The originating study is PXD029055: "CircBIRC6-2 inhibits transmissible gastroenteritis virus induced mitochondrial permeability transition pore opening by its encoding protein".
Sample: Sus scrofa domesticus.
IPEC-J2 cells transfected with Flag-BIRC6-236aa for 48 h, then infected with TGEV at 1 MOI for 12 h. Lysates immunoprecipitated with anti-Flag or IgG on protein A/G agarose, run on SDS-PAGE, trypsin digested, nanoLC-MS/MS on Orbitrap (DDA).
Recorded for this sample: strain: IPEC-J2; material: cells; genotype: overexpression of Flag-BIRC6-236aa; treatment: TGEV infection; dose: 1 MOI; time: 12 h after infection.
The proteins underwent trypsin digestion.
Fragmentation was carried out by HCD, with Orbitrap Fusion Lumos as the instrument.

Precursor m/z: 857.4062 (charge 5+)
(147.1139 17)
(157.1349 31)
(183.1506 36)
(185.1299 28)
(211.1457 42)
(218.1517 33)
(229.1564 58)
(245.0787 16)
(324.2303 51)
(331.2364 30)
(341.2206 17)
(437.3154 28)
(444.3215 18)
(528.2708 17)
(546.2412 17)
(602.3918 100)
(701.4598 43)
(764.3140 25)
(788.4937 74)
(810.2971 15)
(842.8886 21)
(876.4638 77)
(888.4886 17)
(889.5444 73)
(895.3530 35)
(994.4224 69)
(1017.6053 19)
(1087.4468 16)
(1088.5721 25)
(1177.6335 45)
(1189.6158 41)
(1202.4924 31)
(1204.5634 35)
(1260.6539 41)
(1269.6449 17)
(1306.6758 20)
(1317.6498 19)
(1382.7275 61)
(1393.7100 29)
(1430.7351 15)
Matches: {"AIASC(+57.02)TC(+57.02)MVPLLLPLSTEN(+0.98)GEEEDEQSEC(+57.02)QTSVGTLLAK with an M+1 precursor": 0.80, "AIASC(+57.02)TC(+57.02)MVPLLLPLSTENGEEEDEQSEC(+57.02)QTSVGTLLAK with an M+2 precursor": 0.05}
The 1 Da shift has two readings: isotope or deamidation.
Precursor neutral mass: 4281.995 Da (M+1 peak)
Peak labels (first sequence): 147.1139 y1; 157.1349 a2; 183.1506 PL-CO internal; 185.1299 b2; 211.1457 PL internal; 218.1517 y2; 245.0787 EN(+0.98) internal; 324.2303 PLL internal; 331.2364 y3; 437.3154 PLLL internal; 444.3215 y4; 528.2708 PLSTE internal; 602.3918 y6; 701.4598 y7; 764.3140 b7; 788.4937 y8; 889.5444 y9; 895.3530 b8; 994.4224 b9; 1017.6053 y10; 1177.6335 y11; 1204.5634 b11; 1306.6758 y12; 1317.6498 b12; 1393.7100 y13; 1430.7351 b13